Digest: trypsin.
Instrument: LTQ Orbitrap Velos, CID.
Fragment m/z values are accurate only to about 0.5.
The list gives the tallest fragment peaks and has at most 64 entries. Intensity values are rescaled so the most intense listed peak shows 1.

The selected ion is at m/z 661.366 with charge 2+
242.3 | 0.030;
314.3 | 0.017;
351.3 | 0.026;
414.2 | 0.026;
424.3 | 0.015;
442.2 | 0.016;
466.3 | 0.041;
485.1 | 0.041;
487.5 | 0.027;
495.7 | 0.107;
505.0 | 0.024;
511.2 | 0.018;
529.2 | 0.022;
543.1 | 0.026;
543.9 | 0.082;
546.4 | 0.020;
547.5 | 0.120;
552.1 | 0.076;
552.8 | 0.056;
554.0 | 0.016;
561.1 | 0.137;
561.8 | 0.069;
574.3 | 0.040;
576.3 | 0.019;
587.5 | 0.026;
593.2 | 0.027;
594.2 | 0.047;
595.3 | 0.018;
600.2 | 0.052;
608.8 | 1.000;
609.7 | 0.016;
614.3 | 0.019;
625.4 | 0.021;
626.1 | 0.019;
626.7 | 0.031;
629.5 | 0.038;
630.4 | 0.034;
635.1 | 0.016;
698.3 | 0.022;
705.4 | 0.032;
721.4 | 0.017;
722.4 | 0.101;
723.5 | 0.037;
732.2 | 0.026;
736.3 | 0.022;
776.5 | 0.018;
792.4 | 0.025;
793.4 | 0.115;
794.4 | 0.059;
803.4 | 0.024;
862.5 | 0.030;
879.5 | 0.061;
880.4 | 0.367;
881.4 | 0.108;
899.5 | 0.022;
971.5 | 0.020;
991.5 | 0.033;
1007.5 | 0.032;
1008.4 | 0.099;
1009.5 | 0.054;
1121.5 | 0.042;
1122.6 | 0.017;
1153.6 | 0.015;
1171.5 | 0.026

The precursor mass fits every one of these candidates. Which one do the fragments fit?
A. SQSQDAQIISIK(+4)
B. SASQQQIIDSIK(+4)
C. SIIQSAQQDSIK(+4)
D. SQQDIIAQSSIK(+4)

SIIQSAQQDSIK(+4) (C). The matched b and y ions number 7 for A, 5 for B, 16 for C and 4 for D.

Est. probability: 99%
What each peak is:
- 351.3: y3
- 414.2: a4
- 442.2: b4
- 466.3: y4
- 495.7: y9-H2O++
- 511.2: b5-H2O
- 529.2: b5
- 561.1: y10++
- 594.2: y5
- 595.3: y5 13C
- 600.2: b6
- 608.8: y11-H2O++
- 722.4: y6
- 723.5: y6 13C
- 793.4: y7
- 794.4: y7 13C
- 880.4: y8
- 881.4: y8 13C
- 971.5: b9
- 991.5: y9-NH3
- 1008.4: y9
- 1009.5: y9 13C
- 1121.5: y10
- 1122.6: y10 13C
- 1171.5: b11